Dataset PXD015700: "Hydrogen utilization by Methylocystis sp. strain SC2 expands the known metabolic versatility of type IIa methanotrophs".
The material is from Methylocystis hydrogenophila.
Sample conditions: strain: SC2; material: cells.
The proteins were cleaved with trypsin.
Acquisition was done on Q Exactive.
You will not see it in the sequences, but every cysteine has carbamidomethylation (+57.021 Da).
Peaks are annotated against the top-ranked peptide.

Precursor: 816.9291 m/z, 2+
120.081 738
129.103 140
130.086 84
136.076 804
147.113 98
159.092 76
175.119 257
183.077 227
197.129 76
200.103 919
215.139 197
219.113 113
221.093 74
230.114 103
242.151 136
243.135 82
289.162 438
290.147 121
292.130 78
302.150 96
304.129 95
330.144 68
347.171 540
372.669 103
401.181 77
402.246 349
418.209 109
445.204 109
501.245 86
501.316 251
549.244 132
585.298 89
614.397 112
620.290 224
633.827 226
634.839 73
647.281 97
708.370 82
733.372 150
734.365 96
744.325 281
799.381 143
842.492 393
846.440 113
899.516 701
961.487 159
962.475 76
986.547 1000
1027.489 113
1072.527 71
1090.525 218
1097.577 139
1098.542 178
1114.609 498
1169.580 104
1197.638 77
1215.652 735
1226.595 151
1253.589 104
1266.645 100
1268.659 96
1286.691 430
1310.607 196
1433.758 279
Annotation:
175.119  y1 +R
289.162  y3 +GG
402.246  y4 +I
501.316  y5 +V
614.397  y6 +L
842.492  y8 +PM
899.516  y9 +G
986.547  y10 +S
1114.609  y11 +Q
1215.652  y12 +T
1286.691  y13 +A
1433.758  y14 +F
200.103  b2 +AQ
347.171  b3 +F
418.209  b4 +A
1097.577  y11-NH3
1197.638  y12-H2O
634.839  y13-H2O^2
183.077  b2-NH3
330.144  b3-NH3
401.181  b4-NH3
501.245  b5-H2O
219.113  int FA
230.114  int TQ
120.081  F immonium
Top hit: AQFATQSGPMLVIGGR [99%]
PTMs: none
Formula: C71H117N21O21S
Mass error: -1.0 ppm
Explained intensity: 61%
Bonds covered: 12 of 15
Observed mass: 1631.844 Da
Residues the ladder does not order: A1-Q2, P9-M10